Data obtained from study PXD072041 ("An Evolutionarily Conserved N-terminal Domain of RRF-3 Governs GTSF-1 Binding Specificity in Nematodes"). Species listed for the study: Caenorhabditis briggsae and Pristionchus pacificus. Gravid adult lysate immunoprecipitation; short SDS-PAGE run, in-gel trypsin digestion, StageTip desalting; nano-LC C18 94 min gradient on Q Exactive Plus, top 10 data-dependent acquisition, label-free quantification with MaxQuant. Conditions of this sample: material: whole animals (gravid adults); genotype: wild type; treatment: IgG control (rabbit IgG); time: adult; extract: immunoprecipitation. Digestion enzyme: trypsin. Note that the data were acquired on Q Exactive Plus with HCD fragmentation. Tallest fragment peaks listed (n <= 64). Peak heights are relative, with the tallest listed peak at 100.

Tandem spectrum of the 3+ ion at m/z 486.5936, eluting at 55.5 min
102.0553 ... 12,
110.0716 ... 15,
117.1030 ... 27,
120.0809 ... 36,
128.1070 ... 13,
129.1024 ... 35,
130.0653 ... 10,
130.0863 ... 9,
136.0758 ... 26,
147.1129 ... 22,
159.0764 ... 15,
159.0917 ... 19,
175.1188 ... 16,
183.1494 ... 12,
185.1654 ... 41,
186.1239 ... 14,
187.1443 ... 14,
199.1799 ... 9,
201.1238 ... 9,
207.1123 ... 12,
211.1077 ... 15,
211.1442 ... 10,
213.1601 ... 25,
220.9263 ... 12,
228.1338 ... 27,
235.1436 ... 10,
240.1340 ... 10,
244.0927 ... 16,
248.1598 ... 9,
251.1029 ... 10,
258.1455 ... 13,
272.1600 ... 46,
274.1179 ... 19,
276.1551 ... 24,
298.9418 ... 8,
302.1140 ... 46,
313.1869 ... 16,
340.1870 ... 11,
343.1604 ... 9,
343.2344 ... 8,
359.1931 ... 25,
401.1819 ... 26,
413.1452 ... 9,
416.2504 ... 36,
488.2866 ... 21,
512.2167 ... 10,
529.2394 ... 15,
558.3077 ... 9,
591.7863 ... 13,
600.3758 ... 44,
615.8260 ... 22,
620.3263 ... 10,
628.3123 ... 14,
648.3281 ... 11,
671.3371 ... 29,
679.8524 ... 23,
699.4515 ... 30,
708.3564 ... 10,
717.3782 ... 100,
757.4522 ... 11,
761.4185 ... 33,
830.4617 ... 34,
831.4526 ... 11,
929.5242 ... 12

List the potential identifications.
VQDWVLPSKEEK
Est. probability: 0.99
Not ruled out: none found

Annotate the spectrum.
imm E 102.0553
y1-18 129.1024
y1-17 130.0863
y1 147.1129
imm W 159.0917
b2-17 211.1077
b2 228.1338
y2-18 258.1455
y2 276.1551
internal PSK 313.1869
b3 343.1604
y6^2 359.1931
internal DWV 401.1819
b4-17 512.2167
b4 529.2394
y9^2 558.3077
y10^2 615.8260
y5 620.3263
b5 628.3123
y11-17^2 671.3371
y11^2 679.8524
y6 717.3782
y7 830.4617
y8 929.5242

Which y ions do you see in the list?
y1, y2, y5, y6, y7, y8, y9, y10 and y11.

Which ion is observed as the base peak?
m/z 717.3782 is assigned as y6, that is, the last 6 residues (PSKEEK), charge 1+.

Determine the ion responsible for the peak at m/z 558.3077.
It is y9^2 at m/z 558.3077: the last 9 residues (WVLPSKEEK), charge 2+.

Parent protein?
Vem-1 (WBGene00104067, A0A2A6CI74, Pristionchus pacificus), residues 173 to 184.